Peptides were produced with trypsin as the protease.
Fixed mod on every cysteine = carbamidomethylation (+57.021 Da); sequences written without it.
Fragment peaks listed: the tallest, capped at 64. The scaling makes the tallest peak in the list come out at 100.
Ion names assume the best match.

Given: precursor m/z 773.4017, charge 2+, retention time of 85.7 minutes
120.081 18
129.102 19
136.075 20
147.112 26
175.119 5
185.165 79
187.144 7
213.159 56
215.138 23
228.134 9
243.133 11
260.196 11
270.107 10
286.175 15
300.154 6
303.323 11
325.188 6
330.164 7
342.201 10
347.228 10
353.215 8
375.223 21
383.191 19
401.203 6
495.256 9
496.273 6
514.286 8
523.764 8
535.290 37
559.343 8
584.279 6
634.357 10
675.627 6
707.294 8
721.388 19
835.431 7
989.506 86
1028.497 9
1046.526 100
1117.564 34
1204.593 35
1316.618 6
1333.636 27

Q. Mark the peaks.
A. 147.112 is y1 +K, 260.196 is y2 +I, 347.228 is y3 +S, 535.290 is y5 +GM, 634.357 is y6 +V, 721.388 is y7 +S, 835.431 is y8 +N, 989.506 is y10 +PG, 495.256 is y10++, 1046.526 is y11 +G, 523.764 is y11++, 1117.564 is y12 +A, 1204.593 is y13 +S, 1333.636 is y14 +E, 213.159 is b2 +VL, 342.201 is b3 +E, 129.102 is y1-H2O, 1316.618 is y14-NH3, 185.165 is a2, 215.138 is internal-LE-CO, 243.133 is internal-LE, 330.164 is internal-LES, 401.203 is internal-LESA

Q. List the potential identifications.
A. VLESAGPGNSVGMSIK
Estimated confidence: almost certain, 99%

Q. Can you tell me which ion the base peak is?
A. The ion y11 accounts for m/z 1046.526: the last 11 residues (GPGNSVGMSIK), charge 1+.